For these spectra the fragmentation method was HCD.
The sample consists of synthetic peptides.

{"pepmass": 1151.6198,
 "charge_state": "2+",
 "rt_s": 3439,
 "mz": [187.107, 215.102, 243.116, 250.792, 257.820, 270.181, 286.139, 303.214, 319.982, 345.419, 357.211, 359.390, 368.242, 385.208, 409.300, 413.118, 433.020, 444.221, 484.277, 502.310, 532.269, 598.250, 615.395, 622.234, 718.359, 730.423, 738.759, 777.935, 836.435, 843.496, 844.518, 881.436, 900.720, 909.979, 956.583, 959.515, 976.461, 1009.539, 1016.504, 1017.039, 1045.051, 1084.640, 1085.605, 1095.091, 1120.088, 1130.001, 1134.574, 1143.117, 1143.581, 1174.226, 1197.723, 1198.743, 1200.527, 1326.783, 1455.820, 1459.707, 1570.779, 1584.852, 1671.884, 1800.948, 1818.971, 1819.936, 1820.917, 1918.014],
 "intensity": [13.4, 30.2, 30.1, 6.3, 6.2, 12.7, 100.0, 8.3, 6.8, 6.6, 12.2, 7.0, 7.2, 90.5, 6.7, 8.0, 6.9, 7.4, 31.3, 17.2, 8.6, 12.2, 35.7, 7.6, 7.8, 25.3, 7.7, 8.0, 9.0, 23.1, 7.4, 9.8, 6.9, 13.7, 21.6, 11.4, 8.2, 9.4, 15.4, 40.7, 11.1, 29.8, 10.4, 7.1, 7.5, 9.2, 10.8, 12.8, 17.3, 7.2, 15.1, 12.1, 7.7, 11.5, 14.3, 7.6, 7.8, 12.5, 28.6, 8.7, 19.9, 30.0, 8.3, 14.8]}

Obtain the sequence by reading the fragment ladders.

Taking the precursor at m/z 1151.6198 with its charge of 2+, we get a neutral mass of 2301.225 Da.

The y-ion series, read from the C-terminus, with a start of 19.018 (water plus a proton):
y2 303.214: +284.196 = a gap (could be K + R, in either order)
y4 502.310: +199.096 = a gap (could be A + Q, in either order)
y5 615.395: +113.085 = L/I
y6 730.423: +115.028 = D
y7 843.496: +113.073 = L/I
y8 956.583: +113.087 = L/I
y9 1084.640: +128.057 = Q
y10 1197.723: +113.083 = L/I
y11 1326.783: +129.060 = E
y12 1455.820: +129.037 = E
y13 1584.852: +129.032 = E
y14 1671.884: +87.032 = S
y15 1818.971: +147.087 = F
Last y ion to MH+: 483.26 = a gap, left open

From a start of one proton (1.007), the b ions read from the N-terminal end:
b2 215.102: +214.095 = a gap (could be D + V, in either order)
b3 286.139: +71.037 = A
b4 385.208: +99.069 = V
b5 484.277: +99.069 = V
b ion 976.461: +492.184 = a gap, left open

That gives <214.095>AVVFSEEELQLLDL<199.096><284.196>; these steps do not settle the rest. Mass does not tell L from I, so L stands for either.

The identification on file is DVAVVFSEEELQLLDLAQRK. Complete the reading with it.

- DV: calculated 214.095, observed 214.095
- AQ: calculated 199.096, observed 199.096
- RK: calculated 284.196, observed 284.196
The peptide's calculated mass is 2301.222 Da.

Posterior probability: 99%
Matched peaks: a2 at 187.107, b2 at 215.102, int VAV at 270.181, b3 at 286.139, y2 at 303.214, a4 at 357.211, b4 at 385.208, b5 at 484.277, y4 at 502.310, y5 at 615.395, y6 at 730.423, y14^2+ at 836.435, y7 at 843.496, y15^2+ at 909.979, y8 at 956.583, y16^2+ at 959.515, b9 at 976.461, y9 at 1084.640, y19-17^2+ at 1085.605, precursor-17^2+ at 1143.117, y10 at 1197.723, y11 at 1326.783, y12 at 1455.820, b13 at 1459.707, y13 at 1584.852, y14 at 1671.884, b16 at 1800.948, y15 at 1818.971, y16 at 1918.014